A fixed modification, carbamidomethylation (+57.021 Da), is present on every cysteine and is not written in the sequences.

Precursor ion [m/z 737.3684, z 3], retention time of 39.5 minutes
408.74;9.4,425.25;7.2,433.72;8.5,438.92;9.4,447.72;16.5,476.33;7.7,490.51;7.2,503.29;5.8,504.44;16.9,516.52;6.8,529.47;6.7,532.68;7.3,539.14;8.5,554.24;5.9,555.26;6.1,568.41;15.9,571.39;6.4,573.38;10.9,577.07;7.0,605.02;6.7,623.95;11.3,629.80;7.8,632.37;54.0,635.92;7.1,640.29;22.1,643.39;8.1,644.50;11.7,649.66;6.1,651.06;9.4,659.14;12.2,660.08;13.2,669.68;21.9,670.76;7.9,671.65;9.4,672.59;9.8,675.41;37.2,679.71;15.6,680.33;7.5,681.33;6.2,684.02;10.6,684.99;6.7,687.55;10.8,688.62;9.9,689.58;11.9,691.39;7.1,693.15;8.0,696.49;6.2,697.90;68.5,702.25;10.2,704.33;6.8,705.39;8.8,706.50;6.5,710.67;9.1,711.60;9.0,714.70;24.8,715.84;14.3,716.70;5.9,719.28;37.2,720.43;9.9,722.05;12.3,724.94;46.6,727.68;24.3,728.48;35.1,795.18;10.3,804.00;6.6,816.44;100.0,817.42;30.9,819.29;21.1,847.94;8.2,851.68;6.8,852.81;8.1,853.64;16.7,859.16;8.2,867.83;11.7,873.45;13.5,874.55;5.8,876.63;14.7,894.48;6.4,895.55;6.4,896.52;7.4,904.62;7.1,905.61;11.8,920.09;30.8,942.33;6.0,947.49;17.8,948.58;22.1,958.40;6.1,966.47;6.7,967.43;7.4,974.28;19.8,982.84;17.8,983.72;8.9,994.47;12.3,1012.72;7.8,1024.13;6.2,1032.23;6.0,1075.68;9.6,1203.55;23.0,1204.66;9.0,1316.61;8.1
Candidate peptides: no peptide assigned

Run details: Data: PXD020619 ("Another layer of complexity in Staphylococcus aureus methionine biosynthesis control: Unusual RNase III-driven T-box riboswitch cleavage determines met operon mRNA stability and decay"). Species: Staphylococcus aureus subsp. aureus str. Newman. The sample: strain: Newman; material: cells; medium: chemically defined medium without methionine; treatment: methionine addition after methionine deprivation; dose: 10 mM methionine; time: 240 min after methionine addition; method: Orbitrap Elite, label-free. Protease: trypsin. Precursors were fragmented using CID. Fragments were measured at unit resolution, so match them within 0.5 m/z.